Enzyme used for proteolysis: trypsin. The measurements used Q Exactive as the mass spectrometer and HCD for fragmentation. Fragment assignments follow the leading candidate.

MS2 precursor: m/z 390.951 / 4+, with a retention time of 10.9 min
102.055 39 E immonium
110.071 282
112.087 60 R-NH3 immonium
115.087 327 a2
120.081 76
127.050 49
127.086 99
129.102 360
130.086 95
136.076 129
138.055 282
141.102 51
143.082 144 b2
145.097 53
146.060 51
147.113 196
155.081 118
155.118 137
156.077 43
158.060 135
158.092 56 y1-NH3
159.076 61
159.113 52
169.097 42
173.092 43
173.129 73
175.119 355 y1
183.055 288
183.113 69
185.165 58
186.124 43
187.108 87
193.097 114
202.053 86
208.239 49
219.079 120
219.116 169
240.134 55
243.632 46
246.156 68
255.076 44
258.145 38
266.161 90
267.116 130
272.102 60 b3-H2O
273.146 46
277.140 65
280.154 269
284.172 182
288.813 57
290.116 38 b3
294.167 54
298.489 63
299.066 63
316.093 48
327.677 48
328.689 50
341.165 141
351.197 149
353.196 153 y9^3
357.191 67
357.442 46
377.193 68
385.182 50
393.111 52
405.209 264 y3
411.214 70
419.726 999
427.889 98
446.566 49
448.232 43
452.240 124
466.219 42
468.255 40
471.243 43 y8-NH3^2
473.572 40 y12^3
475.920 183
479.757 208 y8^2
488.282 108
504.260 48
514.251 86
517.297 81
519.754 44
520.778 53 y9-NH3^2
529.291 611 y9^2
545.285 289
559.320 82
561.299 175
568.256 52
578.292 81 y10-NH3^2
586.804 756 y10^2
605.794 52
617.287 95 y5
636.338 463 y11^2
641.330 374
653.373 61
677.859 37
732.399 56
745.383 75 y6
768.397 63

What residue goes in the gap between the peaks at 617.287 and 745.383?
Gap 128.096: lysine (K), residue mass 128.095.

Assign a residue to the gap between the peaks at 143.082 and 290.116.
A gap of 147.034 fits methionine (M) with oxidation, residue mass 147.035.

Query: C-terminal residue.
Arginine, written R.

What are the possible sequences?
1. AAM[+15.9949]VDVGRKPDTER | confident, 99%

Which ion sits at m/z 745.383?
It is y6 at m/z 745.383: the last 6 residues (KPDTER), charge 1+.

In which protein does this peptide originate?
Molybdenum cofactor biosynthesis protein 1 (MOCS1, Q9NZB8), residues 491 to 504.

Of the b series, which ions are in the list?
b2 and b3.

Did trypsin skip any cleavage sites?
1, namely after R8.